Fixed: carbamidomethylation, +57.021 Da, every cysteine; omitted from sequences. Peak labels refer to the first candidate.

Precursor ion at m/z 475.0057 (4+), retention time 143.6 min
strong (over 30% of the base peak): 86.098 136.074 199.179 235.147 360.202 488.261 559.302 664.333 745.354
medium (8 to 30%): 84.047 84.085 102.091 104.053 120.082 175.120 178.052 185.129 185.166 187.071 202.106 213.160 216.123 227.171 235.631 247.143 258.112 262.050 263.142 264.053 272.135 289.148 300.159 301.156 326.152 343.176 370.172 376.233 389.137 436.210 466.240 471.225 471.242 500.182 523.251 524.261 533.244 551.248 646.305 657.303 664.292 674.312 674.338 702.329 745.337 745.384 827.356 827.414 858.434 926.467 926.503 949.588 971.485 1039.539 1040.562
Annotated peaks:
175.120,y1 +R
360.202,y3 +AN
488.261,y4 +Q
559.302,y5 +A
674.312,y6 +D
745.354,y7 +A
858.434,y8 +L
301.156,b3 +KGD
551.248,b5 +YS
664.333,b6 +I
827.414,b7 +Y
926.467,b8 +V
1039.539,b9 +L
272.135,y2-NH3
343.176,y3-NH3
471.225,y4-NH3
657.303,y6-NH3
533.244,b5-H2O
646.305,b6-H2O
523.251,a5
185.129,internal LA
185.166,internal VL-CO
187.071,internal AD
213.160,internal VL
235.147,internal YV-CO
258.112,internal ADA
263.142,internal YV
300.159,internal LAD
84.047,Q-NH3 immonium
86.098,L/I immonium
136.074,Y immonium
Best candidate: KGDYSIYVLLADAQANR
Assignment confidence: 99%
Share of listed intensity explained: 62% | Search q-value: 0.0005

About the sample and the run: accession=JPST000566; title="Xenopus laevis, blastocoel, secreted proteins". The specimen is from Xenopus laevis. The digesting enzyme was trypsin.